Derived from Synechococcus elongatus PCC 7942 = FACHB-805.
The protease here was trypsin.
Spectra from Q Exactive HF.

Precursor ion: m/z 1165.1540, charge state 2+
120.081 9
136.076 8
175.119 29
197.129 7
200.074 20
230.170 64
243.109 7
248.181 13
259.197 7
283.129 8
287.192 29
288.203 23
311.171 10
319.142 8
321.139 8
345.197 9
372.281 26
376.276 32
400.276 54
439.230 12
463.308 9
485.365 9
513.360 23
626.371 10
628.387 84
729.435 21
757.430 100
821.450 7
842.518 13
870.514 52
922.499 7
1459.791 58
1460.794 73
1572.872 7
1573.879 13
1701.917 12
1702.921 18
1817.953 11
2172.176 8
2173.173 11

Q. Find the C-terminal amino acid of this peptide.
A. Residue: arginine (R).

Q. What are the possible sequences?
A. [+229.1629]-GLIDEIPVNQVTAFVSELR
Conf.: 0.99

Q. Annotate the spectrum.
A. 175.119 [y1]; 288.203 [y2]; 821.450 [y7]; 922.499 [y8]; 1459.791 [y13]; 1572.872 [y14]; 1701.917 [y15]; 287.192 [b1]; 400.276 [b2]; 513.360 [b3]; 628.387 [b4]; 757.430 [b5]; 870.514 [b6]; 259.197 [a1]; 372.281 [a2]; 485.365 [a3]; 729.435 [a5]; 842.518 [a6]; 197.129 [int. PV]; 243.109 [int. NQ]; 311.171 [int. PVN]; 439.230 [int. PVNQ]; 120.081 [immonium F]; 230.170 [whole tag]; 1460.794 [y13 13C]; 1573.879 [y14 13C]; 1702.921 [y15 13C]

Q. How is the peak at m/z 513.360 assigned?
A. m/z 513.360 is labelled b3, which refers to the first 3 residues (GLI), charge 1+.